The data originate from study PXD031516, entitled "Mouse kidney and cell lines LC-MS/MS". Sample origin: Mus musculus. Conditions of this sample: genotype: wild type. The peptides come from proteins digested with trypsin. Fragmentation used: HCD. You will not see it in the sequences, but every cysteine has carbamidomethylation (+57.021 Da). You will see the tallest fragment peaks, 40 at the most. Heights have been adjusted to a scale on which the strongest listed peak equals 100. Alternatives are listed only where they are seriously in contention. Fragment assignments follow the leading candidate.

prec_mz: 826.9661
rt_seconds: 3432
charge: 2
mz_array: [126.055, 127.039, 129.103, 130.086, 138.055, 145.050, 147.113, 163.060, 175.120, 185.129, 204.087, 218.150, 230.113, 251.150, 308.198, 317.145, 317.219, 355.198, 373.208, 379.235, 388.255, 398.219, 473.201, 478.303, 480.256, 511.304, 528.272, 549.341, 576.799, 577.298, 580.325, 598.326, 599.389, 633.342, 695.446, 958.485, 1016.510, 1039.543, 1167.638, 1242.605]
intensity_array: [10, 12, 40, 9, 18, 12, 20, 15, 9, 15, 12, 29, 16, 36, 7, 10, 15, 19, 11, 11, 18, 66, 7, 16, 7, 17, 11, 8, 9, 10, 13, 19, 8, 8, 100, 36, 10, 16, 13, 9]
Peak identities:
129.103: y_1-H2O
130.086: y_1-NH3
147.113: y_1
185.129: b_2
218.150: y_2
308.198: internal PPI
317.219: y_3
355.198: b_4-H2O
373.208: b_4
379.235: internal PPIA
388.255: y_4
473.201: internal KDND
478.303: internal PPIAV
528.272: b_10²⁺
549.341: internal PPIAVA
576.799: b_11²⁺
577.298: b_11²⁺+i
633.342: b_12²⁺
695.446: y_7
958.485: b_9
1039.543: y_10
1167.638: y_11
First choice: IASTLKDNDPPIAVAK 0.99
PTMs: none
Molecular formula: C73H125N19O24
Share of listed intensity explained: 59%
Cleavages seen: 11 of 15
Protein: Protein disulfide-isomerase A4 (Pdia4, P08003)
Order not shown by the fragments: I1-A2, S3-T4, D7-D9